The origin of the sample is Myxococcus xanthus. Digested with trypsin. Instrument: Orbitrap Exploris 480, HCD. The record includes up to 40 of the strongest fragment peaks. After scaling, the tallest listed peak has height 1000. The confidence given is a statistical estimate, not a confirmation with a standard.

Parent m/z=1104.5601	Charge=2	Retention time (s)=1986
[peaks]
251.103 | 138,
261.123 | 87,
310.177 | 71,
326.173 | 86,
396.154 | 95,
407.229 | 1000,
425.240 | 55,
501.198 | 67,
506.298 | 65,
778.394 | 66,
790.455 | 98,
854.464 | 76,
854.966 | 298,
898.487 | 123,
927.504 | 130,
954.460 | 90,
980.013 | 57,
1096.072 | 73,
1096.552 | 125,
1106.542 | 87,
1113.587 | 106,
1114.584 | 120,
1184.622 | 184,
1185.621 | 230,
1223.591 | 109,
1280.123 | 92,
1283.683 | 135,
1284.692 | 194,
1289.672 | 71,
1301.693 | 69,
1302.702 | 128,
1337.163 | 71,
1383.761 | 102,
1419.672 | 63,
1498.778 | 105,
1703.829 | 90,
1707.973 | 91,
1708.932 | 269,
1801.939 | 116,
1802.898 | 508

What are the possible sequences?
YSYSPLDVVAWHGNLVPYK
Probability: 0.99

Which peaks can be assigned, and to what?
- 310.177: y2
- 407.229: y3
- 506.298: y4
- 927.504: y8
- 1113.587: y9
- 1184.622: y10
- 1283.683: y11
- 854.464: y15++
- 251.103: b2
- 501.198: b4
- 1096.552: y9-NH3
- 396.154: b3-H2O
- 326.173: internal PLD
- 425.240: internal PLDV
- 1114.584: y9 13C
- 1185.621: y10 13C
- 1284.692: y11 13C

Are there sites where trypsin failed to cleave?
Missed cleavages: none.

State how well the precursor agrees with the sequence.
Theory gives m/z 1104.5598; the error is then +0.2 ppm.

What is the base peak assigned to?
The peak at m/z 407.229 is the ion y3, which here means the last 3 residues (PYK), charge 1+.

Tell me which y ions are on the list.
y2, y3, y4, y8, y9, y10, y11 and y15.